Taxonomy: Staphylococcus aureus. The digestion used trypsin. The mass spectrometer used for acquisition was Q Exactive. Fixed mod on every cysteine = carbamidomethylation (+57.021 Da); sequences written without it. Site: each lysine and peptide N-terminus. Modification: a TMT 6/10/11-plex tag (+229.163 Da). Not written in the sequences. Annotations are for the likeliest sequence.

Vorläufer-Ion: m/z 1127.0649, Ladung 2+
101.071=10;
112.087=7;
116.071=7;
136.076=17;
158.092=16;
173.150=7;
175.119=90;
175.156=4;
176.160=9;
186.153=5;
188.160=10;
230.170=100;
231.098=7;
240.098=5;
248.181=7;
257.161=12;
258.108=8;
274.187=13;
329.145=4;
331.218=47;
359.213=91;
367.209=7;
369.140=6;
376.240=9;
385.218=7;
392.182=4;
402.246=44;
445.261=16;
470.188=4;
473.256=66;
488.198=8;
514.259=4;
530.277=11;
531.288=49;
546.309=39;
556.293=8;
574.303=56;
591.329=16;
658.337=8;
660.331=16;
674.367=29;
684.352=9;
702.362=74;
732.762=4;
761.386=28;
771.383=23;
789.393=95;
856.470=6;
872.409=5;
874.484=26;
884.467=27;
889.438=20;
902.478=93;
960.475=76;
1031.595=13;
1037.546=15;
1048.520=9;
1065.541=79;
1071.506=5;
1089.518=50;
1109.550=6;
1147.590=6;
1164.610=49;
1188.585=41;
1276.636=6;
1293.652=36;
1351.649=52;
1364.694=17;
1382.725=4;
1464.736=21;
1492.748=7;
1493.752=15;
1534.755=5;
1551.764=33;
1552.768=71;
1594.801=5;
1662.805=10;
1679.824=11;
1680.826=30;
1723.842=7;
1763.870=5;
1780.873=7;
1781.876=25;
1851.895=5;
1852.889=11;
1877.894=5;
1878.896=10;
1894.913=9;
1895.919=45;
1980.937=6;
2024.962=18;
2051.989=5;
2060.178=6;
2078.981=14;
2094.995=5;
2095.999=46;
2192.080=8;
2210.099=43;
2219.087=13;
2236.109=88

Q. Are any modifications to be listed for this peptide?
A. No, none to report.

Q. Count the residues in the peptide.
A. A total of 17 residues.

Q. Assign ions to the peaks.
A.
  101.07 imm(Q)
  112.09 imm(R-NH3)
  136.08 imm(Y)
  158.09 y1-NH3
  175.12 y1
  230.17 whole tag
  231.10 internal TE
  240.10 internal EQ-H2O
  257.16 y2-NH3
  258.11 internal EQ
  274.19 y2
  329.15 internal EAQ
  331.22 a1
  359.21 b1
  385.22 y3-NH3
  392.18 internal YVE
  402.25 y3
  445.26 a2
  473.26 b2
  488.20 internal QTEE
  514.26 y4-NH3
  531.29 y4
  546.31 a3
  556.29 b3-H2O
  574.30 b3
  660.33 y5
  674.37 a4
  684.35 b4-H2O
  702.36 b4
  771.38 b5-H2O
  789.39 b5
  872.41 y7-NH3
  874.48 a6
  884.47 b6-H2O
  889.44 y7
  902.48 b6
  960.48 y8
  1037.55 a7
  1048.52 b7-NH3
  1065.54 b7
  1071.51 y9-H2O
  1089.52 y9
  1147.59 b8-NH3
  1164.61 b8
  1188.59 y10
  1276.64 b9-NH3
  1293.65 b9
  1351.65 y11
  1364.69 b10
  1464.74 y12
  1492.75 b11
  1551.76 y13
  1662.81 y14-NH3
  1679.82 y14
  1780.87 y15
  1851.90 b14
  1852.89 b14 iso1
  1877.89 y16-NH3
  1878.90 y16-NH3 iso1
  1894.91 y16

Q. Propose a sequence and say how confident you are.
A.
1. ENTQSLYVEAQTEEQVR	confident, 99%

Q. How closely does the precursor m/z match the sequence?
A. The calculated m/z comes out at 1127.0635, for an error of +1.3 ppm.

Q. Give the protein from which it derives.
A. DNA-directed RNA polymerase subunit epsilon (rpoY, Q931U1), residues 19 to 35.

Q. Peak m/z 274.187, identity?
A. m/z 274.187 is identified as y2, representing the last 2 residues (VR), charge 1+.